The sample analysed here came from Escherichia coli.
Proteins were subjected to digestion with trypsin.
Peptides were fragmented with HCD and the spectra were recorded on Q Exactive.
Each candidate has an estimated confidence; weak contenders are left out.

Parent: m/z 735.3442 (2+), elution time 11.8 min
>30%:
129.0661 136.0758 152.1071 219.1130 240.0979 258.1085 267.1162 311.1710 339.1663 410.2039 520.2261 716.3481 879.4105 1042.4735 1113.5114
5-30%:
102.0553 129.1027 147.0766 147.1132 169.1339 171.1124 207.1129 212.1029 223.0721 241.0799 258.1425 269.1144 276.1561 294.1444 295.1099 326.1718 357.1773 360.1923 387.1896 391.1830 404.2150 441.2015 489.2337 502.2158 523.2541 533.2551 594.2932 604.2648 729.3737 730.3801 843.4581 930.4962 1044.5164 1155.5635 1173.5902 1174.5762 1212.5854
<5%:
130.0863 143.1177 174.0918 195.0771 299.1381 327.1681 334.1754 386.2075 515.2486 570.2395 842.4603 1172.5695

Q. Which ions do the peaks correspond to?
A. y1+ +K 147.11, y2+ +E 276.16, y3+ +D 391.18, y4+ +E 520.23, y5+ +K[+68.0262] 716.35, y6+ +Y 879.41, y7+ +Y 1042.47, y8+ +A 1113.51, y9+ +V 1212.59, b2+ +EQ 258.11, b3+ +V 357.18, y1-H2O+ 129.10, y1-NH3+ 130.09, y2-H2O+ 258.14, y4-H2O+ 502.22, b2-H2O+ 240.10, b2-NH3+ 241.08, b3-H2O+ 339.17, b4-H2O+ 410.20, a1+ 102.06, internal-VA-CO 143.12, internal-VA 171.11, internal-K[+68.0262]E 326.17, internal-VAY 334.18, internal-YK[+68.0262] 360.19, internal-K[+68.0262]ED 441.20, internal-YK[+68.0262]E 489.23, internal-YYK[+68.0262] 523.25, internal-K[+68.0262]EDE 570.24, internal-AYYK[+68.0262] 594.29, internal-YK[+68.0262]ED 604.26, immonium Y 136.08

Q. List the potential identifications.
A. EQVAYYK[+68.0262]EDEK
Assignment confidence: 0.99